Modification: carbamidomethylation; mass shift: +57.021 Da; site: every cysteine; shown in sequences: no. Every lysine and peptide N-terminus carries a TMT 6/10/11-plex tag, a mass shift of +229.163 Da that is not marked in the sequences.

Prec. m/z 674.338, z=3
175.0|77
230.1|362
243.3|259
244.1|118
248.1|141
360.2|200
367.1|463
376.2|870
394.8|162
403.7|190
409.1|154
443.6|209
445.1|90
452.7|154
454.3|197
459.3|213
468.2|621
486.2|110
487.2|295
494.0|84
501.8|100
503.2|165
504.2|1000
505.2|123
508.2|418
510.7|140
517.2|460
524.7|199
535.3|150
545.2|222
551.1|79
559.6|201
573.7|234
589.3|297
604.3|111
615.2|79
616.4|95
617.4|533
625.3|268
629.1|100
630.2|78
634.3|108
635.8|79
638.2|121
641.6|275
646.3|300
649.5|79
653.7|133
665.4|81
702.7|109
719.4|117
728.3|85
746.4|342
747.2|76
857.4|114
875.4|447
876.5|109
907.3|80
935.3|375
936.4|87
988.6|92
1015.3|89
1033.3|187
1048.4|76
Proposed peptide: HPAS[+79.9663]DSEIEELQK [0.95]
Modifications: phosphorylation on S4; Calculated monoisotopic mass: 2019.9920 Da; Explained intensity: 68%; Species: Homo sapiens; Measured neutral mass: 2019.992 Da; Order not shown by the fragments: P2-A3, S4-D5
Fragment assignments: 360.2 [b5-H3PO4++]; 367.1 [b1]; 376.2 [y1]; 403.7 [b6-H3PO4++]; 409.1 [b5++]; 443.6 [b6-H2O++]; 452.7 [b6++]; 468.2 [b7-H3PO4++]; 504.2 [y2]; 505.2 [y2 M+1]; 508.2 [b7-H2O++]; 517.2 [b7++ or b3-H2O]; 524.7 [b8-H3PO4++]; 535.3 [b3]; 573.7 [b8++]; 589.3 [b9-H3PO4++]; 604.3 [b4-H3PO4]; 617.4 [y3]; 629.1 [b9-H2O++]; 638.2 [b9++]; 641.6 [p-H3PO4+++]; 653.7 [b10-H3PO4++]; 702.7 [b10++]; 728.3 [y4-H2O]; 746.4 [y4]; 747.2 [y4 M+1]; 857.4 [y5-H2O]; 875.4 [y5]; 876.5 [y5 M+1]; 935.3 [b7-H3PO4]; 936.4 [b7-H3PO4 M+1]; 988.6 [y6]; 1015.3 [b7-H2O]; 1033.3 [b7]; 1048.4 [b8-H3PO4]

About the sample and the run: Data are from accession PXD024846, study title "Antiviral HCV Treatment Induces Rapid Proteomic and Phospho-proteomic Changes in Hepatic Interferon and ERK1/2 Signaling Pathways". The sample derives from Homo sapiens. Recorded for this sample: material: liver biopsy; clinical group: chronic hepatitis C virus infection; treatment: before and after direct-acting antiviral therapy mixed in TMT plex. MS instrument: Orbitrap Fusion. Fragment masses are of low resolution, good to about 0.5 m/z.